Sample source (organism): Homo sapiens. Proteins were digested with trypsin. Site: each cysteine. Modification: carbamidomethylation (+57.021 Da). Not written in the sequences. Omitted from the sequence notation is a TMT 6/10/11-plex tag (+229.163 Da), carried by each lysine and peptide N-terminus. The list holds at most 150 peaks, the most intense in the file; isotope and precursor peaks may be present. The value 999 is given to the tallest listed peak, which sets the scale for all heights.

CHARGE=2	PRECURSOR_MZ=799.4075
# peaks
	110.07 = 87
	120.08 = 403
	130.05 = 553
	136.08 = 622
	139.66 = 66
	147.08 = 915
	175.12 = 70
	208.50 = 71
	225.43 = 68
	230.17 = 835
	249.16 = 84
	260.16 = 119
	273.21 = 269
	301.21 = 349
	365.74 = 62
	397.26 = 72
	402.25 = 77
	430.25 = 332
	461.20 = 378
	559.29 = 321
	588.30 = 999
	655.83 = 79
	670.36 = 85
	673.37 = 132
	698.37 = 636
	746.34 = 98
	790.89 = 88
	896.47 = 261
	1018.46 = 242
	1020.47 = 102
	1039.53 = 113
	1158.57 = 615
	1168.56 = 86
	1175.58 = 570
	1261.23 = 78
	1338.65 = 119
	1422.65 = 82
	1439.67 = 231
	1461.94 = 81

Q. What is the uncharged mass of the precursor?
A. Result 1596.800 Da; calc: (m/z − 1.00728) × 2.

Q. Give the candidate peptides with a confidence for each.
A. AEERPTFDYLQ, probability 99%

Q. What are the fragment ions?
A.
120.08  immonium F
136.08  immonium Y
147.08  y1
230.17  cleaved tag
260.16  y2
273.21  a1
301.21  b1
402.25  a2
430.25  b2
461.20  PTFD internal
559.29  b3
588.30  b8^2
698.37  b4-17
790.89  prec-17^2
896.47  b6-17
1039.53  y8
1158.57  b8-17
1168.56  y9
1175.58  b8
1338.65  b9

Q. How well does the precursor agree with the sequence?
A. The theoretical m/z is 799.4066, which gives an error of +1.1 ppm.

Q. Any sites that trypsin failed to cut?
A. Zero missed sites.

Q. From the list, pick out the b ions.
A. b1, b2, b3, b8 and b9.